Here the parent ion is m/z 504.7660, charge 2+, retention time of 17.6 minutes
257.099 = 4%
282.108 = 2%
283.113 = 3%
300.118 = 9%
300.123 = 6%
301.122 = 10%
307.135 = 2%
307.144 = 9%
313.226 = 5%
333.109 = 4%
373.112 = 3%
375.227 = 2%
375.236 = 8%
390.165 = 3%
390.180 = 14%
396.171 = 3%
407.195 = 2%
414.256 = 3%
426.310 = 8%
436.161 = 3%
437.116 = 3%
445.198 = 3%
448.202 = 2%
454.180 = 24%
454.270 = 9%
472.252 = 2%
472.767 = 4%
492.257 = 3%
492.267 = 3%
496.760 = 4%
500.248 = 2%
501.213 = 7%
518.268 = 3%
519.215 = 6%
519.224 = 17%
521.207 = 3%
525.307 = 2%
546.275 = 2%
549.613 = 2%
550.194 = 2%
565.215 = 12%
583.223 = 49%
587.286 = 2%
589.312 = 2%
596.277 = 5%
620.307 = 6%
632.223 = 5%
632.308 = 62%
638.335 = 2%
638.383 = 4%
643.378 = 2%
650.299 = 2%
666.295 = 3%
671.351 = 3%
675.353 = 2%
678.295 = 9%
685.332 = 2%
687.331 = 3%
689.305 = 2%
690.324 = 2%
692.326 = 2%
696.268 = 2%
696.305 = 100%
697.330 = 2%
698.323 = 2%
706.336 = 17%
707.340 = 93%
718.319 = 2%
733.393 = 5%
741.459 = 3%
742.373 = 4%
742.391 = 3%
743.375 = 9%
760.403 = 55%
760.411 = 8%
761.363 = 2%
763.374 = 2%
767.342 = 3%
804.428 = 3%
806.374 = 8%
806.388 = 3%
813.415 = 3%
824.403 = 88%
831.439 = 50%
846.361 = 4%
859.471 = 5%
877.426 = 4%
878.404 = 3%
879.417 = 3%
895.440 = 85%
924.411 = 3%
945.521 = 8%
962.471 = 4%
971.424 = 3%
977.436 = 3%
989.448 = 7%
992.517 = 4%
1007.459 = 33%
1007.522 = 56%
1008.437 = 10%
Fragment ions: 696.305: y5 | 824.403: y6 | 895.440: y7 | 632.308: y5-CH4SO | 760.403: y6-CH4SO | 831.439: y7-CH4SO | 583.223: y4 | 454.180: y3 | 519.224: y4-CH4SO | 390.180: y3-CH4SO | 565.215: y4-H2O | 307.144: y2 | 678.295: y5-H2O | 426.310: b4 | 313.226: b3 | 877.426: y7-H2O | 472.767: precursor-CH4SO^2 | 518.268: internal KLEM[+15.9949] | 806.388: y6-H2O | 283.113: y4-H2O^2 | 437.116: internal EM[+15.9949]C[+57.0215]
Rank 1: IAKLEM[+15.9949]C[+57.0215]K (confident)
Precursor error: +3.0 ppm
Matched intensity: 56%
Backbone bonds with an ion: 6 of 7
Stretches of unproven order: C7-K8

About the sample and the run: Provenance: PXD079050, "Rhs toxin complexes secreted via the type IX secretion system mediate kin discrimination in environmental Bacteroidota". This sample is of Chryseobacterium nematophagum origin. The peptides result from digestion with trypsin. What were the spectra measured on? timsTOF HT.